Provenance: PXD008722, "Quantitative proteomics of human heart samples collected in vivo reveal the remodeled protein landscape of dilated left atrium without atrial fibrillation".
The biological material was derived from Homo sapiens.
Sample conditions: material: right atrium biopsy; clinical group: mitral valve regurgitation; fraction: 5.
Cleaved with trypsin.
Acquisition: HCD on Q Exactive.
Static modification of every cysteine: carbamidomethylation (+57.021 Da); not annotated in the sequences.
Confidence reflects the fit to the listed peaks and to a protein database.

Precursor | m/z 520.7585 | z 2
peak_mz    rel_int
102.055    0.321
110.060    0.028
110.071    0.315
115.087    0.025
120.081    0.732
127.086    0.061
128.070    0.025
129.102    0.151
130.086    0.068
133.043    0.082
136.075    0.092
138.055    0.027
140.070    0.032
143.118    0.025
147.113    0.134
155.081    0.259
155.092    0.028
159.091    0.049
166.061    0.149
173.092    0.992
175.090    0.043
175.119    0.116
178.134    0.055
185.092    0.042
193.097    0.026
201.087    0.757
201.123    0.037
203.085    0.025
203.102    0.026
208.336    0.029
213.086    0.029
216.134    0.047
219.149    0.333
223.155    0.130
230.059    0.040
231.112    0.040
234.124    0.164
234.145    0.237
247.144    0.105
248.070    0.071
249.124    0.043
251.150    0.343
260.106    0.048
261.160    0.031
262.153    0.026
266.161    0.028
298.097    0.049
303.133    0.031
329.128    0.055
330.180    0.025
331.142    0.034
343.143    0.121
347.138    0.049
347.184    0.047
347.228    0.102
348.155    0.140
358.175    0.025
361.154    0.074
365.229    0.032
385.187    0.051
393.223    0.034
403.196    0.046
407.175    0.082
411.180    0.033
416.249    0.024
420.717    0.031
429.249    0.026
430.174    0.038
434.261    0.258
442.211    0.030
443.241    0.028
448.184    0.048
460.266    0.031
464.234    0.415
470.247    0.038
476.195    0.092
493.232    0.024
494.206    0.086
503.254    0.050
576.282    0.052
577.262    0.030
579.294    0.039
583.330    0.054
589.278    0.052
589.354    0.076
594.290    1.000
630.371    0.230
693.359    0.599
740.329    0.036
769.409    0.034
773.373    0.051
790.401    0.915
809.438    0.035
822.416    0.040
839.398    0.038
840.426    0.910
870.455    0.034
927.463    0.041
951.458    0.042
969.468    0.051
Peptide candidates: {"AEFVCSISK": 0.99}
Modified residues: only the fixed ones | Formula: C45H73N11O15S | Explained intensity: 61% | Bond coverage: 8 of 8 | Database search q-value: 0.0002 | Protein match: Titin (TTN, Q8WZ42) | Residues: 13496-13504 | Order not shown by the fragments: none
Assignments: 594.290 [y5], 173.092 [a2], 840.426 [y7], 201.087 [b2], 120.081 [immonium F], 693.359 [y6], 219.149 [internal FV-CO], 102.055 [immonium E], 434.261 [y4], 234.145 [y2], 129.102 [y1-H2O], 348.155 [b3], 147.113 [y1], 343.143 [internal CSI-H2O], 247.144 [internal FV], 347.228 [y3], 494.206 [internal FVCS], 133.043 [immonium C(cam)], 407.175 [internal FVC], 361.154 [internal CSI], 248.070 [internal CS], 130.086 [y1-NH3], 329.128 [internal VCS-H2O], 576.282 [y5-H2O], 969.468 [y8], 347.138 [internal VCS], 448.184 [internal CSIS], 260.106 [internal VC], 216.134 [y2-H2O], 347.184 [y6²⁺], 951.458 [y8-H2O], 230.059 [internal CS-H2O], 822.416 [y7-H2O], 201.123 [internal SI], 420.717 [y7²⁺], 577.262 [y5-NH3], 416.249 [y4-H2O]
Likely also present: LHCGLWVR (2+), giving 175.119 [y1], 251.150 [b2], 411.180 [b3], 460.266 [y3], 630.371 [y5], 790.401 [y6], 927.463 [y7]